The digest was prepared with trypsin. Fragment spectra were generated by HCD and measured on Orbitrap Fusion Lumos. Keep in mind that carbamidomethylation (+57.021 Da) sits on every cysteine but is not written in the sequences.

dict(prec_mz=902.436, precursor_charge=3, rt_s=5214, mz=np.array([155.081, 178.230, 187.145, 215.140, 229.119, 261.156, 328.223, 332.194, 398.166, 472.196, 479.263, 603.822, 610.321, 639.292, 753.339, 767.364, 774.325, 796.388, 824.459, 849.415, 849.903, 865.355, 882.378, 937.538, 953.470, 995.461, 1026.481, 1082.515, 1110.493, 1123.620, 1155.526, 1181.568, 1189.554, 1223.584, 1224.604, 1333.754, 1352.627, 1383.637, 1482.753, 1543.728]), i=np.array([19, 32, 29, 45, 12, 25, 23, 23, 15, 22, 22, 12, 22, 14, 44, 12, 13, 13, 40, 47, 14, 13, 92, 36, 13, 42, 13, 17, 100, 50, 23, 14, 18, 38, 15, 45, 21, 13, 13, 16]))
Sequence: TILPNGEVIADTEELDIENCFANK
Est. probability: 0.99
Next best: none close
PTMs: only the fixed ones; Cleavage: one end was not made by the enzyme; Order not fixed by the main ion series: T1-I2, P4-V8, A10-D11, T12-E13, N23-K24
Matched peaks:
261.156 y2
332.194 y3
479.263 y4
639.292 y5
753.339 y6
882.378 y7
995.461 y8
1110.493 y9
1223.584 y10
1352.627 y11
1189.554 y21²⁺
215.140 b2
328.223 b3
824.459 b8
937.538 b9
1123.620 b11
1482.753 b14
865.355 y7-NH3
187.145 a2
229.119 internal-EV
398.166 internal-PNGE
610.321 internal-PNGEVI